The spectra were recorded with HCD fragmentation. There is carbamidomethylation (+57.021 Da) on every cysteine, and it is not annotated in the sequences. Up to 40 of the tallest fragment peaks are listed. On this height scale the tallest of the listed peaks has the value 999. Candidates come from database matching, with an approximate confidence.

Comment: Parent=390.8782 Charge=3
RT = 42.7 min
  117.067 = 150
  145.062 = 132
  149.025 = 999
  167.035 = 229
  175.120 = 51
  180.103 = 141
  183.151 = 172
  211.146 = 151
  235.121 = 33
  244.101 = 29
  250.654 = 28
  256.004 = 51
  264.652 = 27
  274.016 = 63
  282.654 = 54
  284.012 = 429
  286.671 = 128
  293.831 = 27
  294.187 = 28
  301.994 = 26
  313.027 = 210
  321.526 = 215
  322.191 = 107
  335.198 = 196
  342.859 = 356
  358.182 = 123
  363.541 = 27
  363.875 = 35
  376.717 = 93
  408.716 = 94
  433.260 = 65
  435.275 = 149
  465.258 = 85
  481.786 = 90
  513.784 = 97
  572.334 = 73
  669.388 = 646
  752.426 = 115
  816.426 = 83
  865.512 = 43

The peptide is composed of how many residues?
A total of 10 residues.

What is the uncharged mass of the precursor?
The expression (m/z − 1.00728) × 3 evaluates to 1169.613 Da.

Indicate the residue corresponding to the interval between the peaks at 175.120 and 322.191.
Peak-to-peak difference 147.071; matches phenylalanine (F), residue mass 147.068.

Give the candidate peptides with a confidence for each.
GSPLM(ox)PHLFR (0.99)

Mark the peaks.
a2	117.067
b2	145.062
y1	175.120
y4++	286.671
y2	322.191
y5++	335.198
y8+++	342.859
int(PLM(ox))	358.182
y6-CH4SO++	376.717
y6++	408.716
y7-CH4SO++	433.260
y3	435.275
y7++	465.258
y8-CH4SO++	481.786
y8++	513.784
y4	572.334
y5	669.388
y6-CH4SO	752.426
y6	816.426
y7-CH4SO	865.512